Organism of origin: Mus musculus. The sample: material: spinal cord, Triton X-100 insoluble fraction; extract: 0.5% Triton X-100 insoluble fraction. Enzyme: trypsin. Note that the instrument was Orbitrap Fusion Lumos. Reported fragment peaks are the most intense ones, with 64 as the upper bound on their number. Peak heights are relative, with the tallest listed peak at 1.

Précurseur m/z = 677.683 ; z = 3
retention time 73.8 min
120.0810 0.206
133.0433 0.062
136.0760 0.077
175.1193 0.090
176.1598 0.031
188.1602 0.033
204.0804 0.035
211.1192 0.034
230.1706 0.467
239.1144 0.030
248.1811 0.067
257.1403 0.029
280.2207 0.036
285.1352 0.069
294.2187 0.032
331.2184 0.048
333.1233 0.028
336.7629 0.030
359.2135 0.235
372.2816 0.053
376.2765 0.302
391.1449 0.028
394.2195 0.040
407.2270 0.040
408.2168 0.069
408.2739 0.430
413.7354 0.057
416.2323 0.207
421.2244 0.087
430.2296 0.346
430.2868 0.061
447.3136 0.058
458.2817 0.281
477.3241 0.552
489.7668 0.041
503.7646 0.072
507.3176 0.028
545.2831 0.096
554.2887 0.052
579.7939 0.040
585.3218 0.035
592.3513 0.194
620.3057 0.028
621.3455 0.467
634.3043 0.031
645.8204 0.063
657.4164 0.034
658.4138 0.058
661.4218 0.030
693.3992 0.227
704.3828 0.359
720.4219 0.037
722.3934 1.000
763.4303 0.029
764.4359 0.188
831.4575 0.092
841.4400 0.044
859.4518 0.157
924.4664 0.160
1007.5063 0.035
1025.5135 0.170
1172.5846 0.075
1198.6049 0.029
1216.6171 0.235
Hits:
1) [TMT6plex]-EVYTHFTC[Carbamidomethyl]ATDTK[TMT6plex] [99%]
Intensity explained: 76%
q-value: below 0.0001
Source protein: Guanine nucleotide-binding protein G(i) subunit alpha-3 (Gnai3, Q9DC51)
Organism: Mus musculus
Order not shown by the fragments: none
Assignments:
120.08: imm F
133.04: imm C(cam)
136.08: imm Y
211.12: TH-CO internal
230.17: intact tag
239.11: TH internal
257.14: HF-CO internal
285.14: HF internal
331.22: a1
333.12: TC[Carbamidomethyl]A internal
359.21: b1
376.28: y1
421.22: b5-H2O 2+
430.23: b5 2+
430.29: a2
458.28: b2
477.32: y2
503.76: b6 2+
545.28: b7-H2O 2+
554.29: b7 2+
592.35: y3
621.35: b3
634.30: b8 2+
693.40: y4
704.38: b4-H2O
722.39: b4
764.44: y5
831.46: a5
841.44: b5-H2O
859.45: b5
924.47: y6
1007.51: y7-H2O
1025.51: y7
1172.58: y8